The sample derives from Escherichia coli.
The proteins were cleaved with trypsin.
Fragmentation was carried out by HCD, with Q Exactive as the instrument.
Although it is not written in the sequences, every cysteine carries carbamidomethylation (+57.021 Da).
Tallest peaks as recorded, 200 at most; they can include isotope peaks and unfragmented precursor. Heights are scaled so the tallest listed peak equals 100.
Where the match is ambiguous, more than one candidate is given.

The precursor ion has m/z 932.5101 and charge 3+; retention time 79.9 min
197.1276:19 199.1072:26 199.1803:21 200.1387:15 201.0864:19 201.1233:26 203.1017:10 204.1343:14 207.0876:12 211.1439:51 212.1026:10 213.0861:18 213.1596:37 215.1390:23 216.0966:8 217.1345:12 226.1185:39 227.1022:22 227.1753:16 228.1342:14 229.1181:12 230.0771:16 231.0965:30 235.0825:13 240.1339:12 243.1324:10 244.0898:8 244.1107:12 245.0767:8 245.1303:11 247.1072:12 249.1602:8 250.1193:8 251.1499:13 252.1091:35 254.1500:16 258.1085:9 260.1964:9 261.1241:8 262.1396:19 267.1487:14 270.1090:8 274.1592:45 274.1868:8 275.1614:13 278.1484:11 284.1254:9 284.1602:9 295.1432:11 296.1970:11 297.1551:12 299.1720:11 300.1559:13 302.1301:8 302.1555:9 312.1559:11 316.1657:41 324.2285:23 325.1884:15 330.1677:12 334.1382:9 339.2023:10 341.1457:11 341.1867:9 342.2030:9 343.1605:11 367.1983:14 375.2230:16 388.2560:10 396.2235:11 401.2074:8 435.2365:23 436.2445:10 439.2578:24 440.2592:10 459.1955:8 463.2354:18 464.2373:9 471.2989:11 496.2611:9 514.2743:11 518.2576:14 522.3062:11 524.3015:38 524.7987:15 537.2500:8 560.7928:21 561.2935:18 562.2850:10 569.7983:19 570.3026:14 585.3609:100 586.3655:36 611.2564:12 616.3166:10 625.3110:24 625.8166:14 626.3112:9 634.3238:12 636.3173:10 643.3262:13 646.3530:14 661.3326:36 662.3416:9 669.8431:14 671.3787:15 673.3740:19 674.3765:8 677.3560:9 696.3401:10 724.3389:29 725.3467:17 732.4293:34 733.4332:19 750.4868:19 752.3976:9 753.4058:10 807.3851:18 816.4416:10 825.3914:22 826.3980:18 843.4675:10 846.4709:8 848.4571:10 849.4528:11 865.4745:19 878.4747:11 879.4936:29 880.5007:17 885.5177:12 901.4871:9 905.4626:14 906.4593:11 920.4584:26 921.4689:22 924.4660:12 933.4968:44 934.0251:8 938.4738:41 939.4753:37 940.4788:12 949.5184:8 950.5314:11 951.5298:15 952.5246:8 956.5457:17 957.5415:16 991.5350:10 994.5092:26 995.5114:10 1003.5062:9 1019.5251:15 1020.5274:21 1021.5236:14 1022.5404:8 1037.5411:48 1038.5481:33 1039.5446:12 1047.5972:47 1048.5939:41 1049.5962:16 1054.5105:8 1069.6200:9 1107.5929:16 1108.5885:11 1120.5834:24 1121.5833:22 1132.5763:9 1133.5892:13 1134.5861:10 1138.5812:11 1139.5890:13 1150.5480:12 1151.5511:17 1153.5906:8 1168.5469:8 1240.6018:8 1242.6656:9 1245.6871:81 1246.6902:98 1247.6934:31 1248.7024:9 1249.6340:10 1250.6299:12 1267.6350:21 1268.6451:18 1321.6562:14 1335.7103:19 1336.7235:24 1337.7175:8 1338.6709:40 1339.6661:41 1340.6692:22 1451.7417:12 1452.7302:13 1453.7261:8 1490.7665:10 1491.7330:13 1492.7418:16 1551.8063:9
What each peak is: 244.1107 b2, 262.1396 y2, 312.1559 int(VTE-H2O), 316.1657 int(PAF), 324.2285 int(PLI), 330.1677 int(VTE), 342.2030 int(LID), 367.1983 int(PTPA), 375.2230 y3, 439.2578 int(PLID), 440.2592 int(PLID) isotope, 463.2354 int(PAFF), 464.2373 int(PAFF) isotope, 471.2989 int(FPLI), 524.3015 y9++, 524.7987 y9++ isotope, 560.7928 b10-H2O++, 561.2935 b10-H2O++ isotope, 569.7983 b10++, 570.3026 b10++ isotope, 585.3609 y5, 586.3655 y5 isotope, 611.2564 b5, 625.3110 b11-H2O++, 625.8166 b11-H2O++ isotope, 634.3238 b11++, 661.3326 int(PTPAFF), 662.3416 int(PTPAFF) isotope, 669.8431 b12++, 673.3740 int(PAFFPL), 674.3765 int(PAFFPL) isotope, 724.3389 b6, 725.3467 b6 isotope, 732.4293 y6, 733.4332 y6 isotope, 807.3851 b7-H2O, 825.3914 b7, 826.3980 b7 isotope, 879.4936 y7, 880.5007 y7 isotope, 920.4584 b8-H2O, 921.4689 b8-H2O isotope, 938.4738 b8, 939.4753 b8 isotope, 940.4788 b8 2nd isotope, 950.5314 y8, 1019.5251 b9-H2O, 1037.5411 b9, 1038.5481 b9 isotope, 1039.5446 b9 2nd isotope, 1047.5972 y9, 1048.5939 y9 isotope, 1049.5962 y9 2nd isotope, 1120.5834 b10-H2O, 1121.5833 b10-H2O isotope, 1138.5812 b10, 1139.5890 b10 isotope, 1245.6871 y11, 1246.6902 y11 isotope, 1247.6934 y11 2nd isotope, 1248.7024 y11 3rd isotope, 1249.6340 b11-H2O, 1250.6299 b11-H2O isotope, 1267.6350 b11, 1268.6451 b11 isotope, 1338.6709 b12, 1339.6661 b12 isotope, 1340.6692 b12 2nd isotope, 1451.7417 b13
Rank 1: GWETHLTIVTEALVPTPAFFPLIDK
Estimated confidence: 0.99
Alternative assignments: none close
Chemical formula: C134H203N29O36
Theoretical neutral mass: 2794.4946 Da
Precursor error: +5.0 ppm
Protein match: HTH-type transcriptional regulator YhaJ (yhaJ, P67661)
Position in protein: 94-118
Species: Escherichia coli